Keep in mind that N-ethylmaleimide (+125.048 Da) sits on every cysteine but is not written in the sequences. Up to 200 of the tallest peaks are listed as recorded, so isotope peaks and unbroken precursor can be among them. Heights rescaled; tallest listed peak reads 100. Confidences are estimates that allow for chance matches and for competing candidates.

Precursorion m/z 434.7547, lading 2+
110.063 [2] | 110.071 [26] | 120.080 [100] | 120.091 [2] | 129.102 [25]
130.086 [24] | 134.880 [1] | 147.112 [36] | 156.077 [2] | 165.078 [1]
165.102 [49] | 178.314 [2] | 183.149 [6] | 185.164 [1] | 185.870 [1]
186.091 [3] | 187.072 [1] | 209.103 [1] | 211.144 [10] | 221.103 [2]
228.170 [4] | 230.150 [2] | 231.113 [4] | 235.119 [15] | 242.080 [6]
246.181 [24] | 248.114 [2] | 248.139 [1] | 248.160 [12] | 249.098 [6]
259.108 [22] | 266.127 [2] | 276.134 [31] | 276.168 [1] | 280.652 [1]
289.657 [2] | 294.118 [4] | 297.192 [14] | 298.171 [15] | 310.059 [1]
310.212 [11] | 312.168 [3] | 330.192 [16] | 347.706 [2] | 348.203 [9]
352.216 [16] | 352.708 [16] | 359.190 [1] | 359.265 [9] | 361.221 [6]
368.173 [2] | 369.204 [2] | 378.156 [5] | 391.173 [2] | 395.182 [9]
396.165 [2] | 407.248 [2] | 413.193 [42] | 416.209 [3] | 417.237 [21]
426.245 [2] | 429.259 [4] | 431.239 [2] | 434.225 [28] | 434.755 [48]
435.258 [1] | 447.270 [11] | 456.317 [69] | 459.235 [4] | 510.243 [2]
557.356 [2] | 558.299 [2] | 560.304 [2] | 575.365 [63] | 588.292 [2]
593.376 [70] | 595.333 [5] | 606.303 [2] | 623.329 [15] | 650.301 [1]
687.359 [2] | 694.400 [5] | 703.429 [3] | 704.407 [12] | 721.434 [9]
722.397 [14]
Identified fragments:
- 147.112: y1 +K
- 246.181: y2 +V
- 359.265: y3 +I
- 456.317: y4 +P
- 593.376: y5 +H
- 297.192: y5^2
- 721.434: y6 +Q
- 361.221: y6^2
- 276.134: b2 +FQ
- 413.193: b3 +H
- 510.243: b4 +P
- 623.329: b5 +I
- 312.168: b5^2
- 722.397: b6 +V
- 129.102: y1-18
- 130.086: y1-17
- 228.170: y2-18
- 704.407: y6-17
- 352.708: y6-17^2
- 259.108: b2-17
- 395.182: b3-18
- 396.165: b3-17
- 606.303: b5-17
- 248.139: a2
- 595.333: a5
- 694.400: a6
- 426.245: prec-17^2
- 434.755: prec^2
- 183.149: internal PI-28
- 211.144: internal PI
- 235.119: internal HP
- 266.127: internal QH
- 310.212: internal PIV
- 348.203: internal HPI
- 447.270: internal HPIV
- 110.071: imm H
- 120.080: imm F
- 435.258: prec^2 isotope
Possible sequences:
- FQHPIVK | 99%
Mods: none | Calculated monoisotopic mass: 867.4967 Da | Mass error: -2.1 ppm | Source protein: Xylose reductase (FGENESH: predicted gene_11.74, A0A0K3CLY8) | Protein positions: 227-233 | Protein's organism: Rhodotorula toruloides

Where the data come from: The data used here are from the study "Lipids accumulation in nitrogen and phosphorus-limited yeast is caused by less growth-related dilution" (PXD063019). The study covers Yarrowia lipolytica and Rhodotorula toruloides. Sample conditions: strain: IFO0880; material: cells; method: label-free data-dependent acquisition, Orbitrap Fusion Lumos. Peptides were generated by digestion with trypsin. The fragments were produced by HCD.